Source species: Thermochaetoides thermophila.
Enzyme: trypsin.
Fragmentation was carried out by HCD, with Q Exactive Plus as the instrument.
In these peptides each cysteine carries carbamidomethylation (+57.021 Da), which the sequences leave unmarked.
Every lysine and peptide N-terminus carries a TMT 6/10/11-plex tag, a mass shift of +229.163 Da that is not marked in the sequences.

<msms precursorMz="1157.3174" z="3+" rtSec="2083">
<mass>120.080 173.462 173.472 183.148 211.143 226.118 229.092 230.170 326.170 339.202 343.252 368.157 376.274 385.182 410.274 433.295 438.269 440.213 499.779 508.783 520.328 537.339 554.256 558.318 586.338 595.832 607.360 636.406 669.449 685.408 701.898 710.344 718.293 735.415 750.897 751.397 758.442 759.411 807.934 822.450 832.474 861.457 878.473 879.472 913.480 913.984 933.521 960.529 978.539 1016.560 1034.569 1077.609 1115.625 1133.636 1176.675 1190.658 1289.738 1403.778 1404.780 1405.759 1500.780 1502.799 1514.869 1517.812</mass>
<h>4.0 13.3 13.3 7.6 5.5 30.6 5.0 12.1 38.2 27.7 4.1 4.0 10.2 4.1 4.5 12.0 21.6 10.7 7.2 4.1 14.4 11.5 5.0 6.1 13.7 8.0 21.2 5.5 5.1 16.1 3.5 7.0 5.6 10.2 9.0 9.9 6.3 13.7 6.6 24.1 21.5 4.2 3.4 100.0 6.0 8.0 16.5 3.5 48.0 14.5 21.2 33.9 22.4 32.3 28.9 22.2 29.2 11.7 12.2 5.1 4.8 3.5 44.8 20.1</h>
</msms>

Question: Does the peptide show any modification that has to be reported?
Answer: Nope.

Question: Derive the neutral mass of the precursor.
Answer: It is 3468.930 Da, since (m/z − 1.00728) × 3 gives that value.

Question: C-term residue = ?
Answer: Residue: lysine (K).

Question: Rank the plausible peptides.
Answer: LQDVFTTVGVNNPIDLPQIVVVGSQSSGK
Assignment confidence: very strong

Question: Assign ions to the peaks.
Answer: y1 376.274; y2 433.295; y3 520.328; y4 607.360; y5 735.415; y6 822.450; y7 879.472; y8 978.539; y9 1077.609; y10 1176.675; y13 1514.869; b1 343.252; b3 586.338; b4 685.408; b5 832.474; b6 933.521; b7 1034.569; b8 1133.636; b9 1190.658; b10 1289.738; b11 1403.778; b12 1517.812; y7-H2O 861.457; y8-H2O 960.529; b7-H2O 1016.560; b8-H2O 1115.625; b12-NH3 1500.780; int(PI-CO) 183.148; int(PI) 211.143; int(PQ) 226.118; int(NN) 229.092; int(PID) 326.170; int(LPQ) 339.202; int(GVNN) 385.182; int(PQIV) 438.269; int(NPID) 440.213; int(PQIVV) 537.339; int(PQIVVV) 636.406; F immonium 120.080; cleaved tag 230.170; b11 isotope 1404.780

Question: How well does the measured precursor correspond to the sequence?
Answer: Calculated m/z 1157.3151 implies an error of +2.0 ppm.

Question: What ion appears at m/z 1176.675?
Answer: What appears at m/z 1176.675 is y10, namely the last 10 residues (VVVGSQSSGK), charge 1+.